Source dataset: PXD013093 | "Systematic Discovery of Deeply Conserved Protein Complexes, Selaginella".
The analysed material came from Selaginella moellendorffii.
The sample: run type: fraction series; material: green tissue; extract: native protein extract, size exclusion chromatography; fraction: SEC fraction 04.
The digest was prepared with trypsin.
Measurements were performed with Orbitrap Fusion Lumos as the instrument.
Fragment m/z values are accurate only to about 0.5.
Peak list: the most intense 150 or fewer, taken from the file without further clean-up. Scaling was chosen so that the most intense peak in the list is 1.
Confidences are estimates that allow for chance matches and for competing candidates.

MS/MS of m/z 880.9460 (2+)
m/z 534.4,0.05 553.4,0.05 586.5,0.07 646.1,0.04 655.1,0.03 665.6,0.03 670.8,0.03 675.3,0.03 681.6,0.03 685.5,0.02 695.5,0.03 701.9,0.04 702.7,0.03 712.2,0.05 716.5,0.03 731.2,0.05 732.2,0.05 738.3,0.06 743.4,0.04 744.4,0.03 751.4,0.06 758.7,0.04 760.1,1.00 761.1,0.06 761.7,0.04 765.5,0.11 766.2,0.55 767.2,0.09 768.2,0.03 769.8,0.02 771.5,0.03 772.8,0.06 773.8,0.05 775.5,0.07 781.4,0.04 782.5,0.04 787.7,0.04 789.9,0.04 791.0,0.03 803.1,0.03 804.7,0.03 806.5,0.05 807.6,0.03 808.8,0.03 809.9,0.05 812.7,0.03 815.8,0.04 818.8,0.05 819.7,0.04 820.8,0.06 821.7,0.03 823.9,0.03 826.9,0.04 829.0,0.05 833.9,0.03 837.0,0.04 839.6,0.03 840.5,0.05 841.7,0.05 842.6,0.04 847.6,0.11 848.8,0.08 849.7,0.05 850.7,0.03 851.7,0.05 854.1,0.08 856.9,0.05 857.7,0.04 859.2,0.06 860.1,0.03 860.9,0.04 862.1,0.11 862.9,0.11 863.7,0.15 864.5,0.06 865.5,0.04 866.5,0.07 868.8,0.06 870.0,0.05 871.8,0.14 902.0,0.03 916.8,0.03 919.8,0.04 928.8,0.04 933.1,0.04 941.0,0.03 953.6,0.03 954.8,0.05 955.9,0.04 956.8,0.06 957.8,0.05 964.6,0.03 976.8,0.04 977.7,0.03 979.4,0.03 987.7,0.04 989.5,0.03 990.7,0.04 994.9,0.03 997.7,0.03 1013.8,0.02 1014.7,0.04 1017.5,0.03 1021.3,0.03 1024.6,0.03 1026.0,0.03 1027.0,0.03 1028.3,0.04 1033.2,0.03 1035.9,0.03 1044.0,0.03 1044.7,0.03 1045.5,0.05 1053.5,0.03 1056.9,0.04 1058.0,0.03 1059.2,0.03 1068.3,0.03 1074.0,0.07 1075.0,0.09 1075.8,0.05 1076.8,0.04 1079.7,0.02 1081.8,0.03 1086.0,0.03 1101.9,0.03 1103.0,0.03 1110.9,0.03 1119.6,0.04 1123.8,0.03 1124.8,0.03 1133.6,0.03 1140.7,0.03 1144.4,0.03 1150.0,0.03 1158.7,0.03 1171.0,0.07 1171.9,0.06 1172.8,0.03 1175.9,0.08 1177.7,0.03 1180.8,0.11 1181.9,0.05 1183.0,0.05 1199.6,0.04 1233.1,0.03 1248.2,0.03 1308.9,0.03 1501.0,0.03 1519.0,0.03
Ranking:
- LEPLQGFENFPDLGGK (fairly confident)
Mass error: -0.4 ppm; Bonds covered: 6 of 15; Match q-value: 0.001; From protein: Phospholipase D (SELMODRAFT_89049, D8RBB6); Protein's organism: Selaginella moellendorffii
Peak identities: 586.5 (y6), 847.6 (y8), 1123.8 (y10), 1180.8 (y11), 1308.9 (y12), 1519.0 (y14), 760.1 (y14²⁺), 1175.9 (b10), 1181.9 (y11 13C)